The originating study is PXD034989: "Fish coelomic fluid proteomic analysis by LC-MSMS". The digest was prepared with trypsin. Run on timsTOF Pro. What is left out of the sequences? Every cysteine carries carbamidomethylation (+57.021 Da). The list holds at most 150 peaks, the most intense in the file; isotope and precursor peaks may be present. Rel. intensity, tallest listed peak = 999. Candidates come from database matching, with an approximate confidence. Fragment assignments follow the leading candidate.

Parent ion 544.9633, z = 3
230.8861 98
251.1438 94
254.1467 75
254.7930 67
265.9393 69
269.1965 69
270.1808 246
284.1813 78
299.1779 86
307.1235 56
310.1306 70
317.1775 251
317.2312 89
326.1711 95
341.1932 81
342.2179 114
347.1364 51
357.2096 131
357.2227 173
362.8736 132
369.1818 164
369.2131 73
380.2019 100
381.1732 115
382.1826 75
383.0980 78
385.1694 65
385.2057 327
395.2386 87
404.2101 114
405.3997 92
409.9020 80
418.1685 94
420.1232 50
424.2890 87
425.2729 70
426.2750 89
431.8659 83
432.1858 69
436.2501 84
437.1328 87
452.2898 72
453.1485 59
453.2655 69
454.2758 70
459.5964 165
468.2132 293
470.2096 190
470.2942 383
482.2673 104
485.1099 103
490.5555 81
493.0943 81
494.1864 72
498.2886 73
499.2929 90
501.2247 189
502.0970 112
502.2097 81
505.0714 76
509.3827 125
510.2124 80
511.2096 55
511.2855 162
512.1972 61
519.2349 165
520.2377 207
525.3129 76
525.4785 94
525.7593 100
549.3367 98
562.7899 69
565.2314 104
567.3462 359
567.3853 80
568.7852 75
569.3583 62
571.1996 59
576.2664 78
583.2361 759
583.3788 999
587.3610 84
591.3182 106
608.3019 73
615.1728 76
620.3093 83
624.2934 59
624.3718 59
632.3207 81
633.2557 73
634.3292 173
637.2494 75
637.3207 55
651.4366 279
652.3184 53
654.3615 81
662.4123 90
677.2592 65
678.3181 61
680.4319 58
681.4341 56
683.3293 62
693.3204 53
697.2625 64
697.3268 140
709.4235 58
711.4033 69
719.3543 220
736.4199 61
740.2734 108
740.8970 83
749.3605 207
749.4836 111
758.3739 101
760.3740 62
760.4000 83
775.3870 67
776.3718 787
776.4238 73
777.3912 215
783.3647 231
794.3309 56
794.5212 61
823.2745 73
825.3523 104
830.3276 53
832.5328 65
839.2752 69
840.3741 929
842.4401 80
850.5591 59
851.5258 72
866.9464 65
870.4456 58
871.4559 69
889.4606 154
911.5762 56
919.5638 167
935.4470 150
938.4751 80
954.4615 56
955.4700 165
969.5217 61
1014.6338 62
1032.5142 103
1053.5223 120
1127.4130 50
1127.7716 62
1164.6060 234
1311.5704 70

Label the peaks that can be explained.
mz,ion
381.1732,y3
468.2132,y4
583.2361,y5
840.3741,y8
525.7593,y10++
760.4000,y14++
357.2096,b3
470.2942,b4
583.3788,b5
680.4319,b6
404.2101,y4-CH4SO
519.2349,y5-CH4SO
565.2314,y5-H2O
632.3207,y6-CH4SO
678.3181,y6-H2O
719.3543,y7-CH4SO
776.3718,y8-CH4SO
889.4606,y9-CH4SO
935.4470,y9-H2O
1032.5142,y10-H2O
452.2898,b4-H2O
453.2655,b4-NH3
662.4123,b6-H2O
832.5328,b8-H2O
919.5638,b9-H2O
437.1328,internal DSSM[+15.9949]

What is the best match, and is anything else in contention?
IKDLLPLGSIDSSM[+15.9949]K
Probability: 99%
Competing matches: none in contention

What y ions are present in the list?
y3, y4, y5, y8, y10 and y14.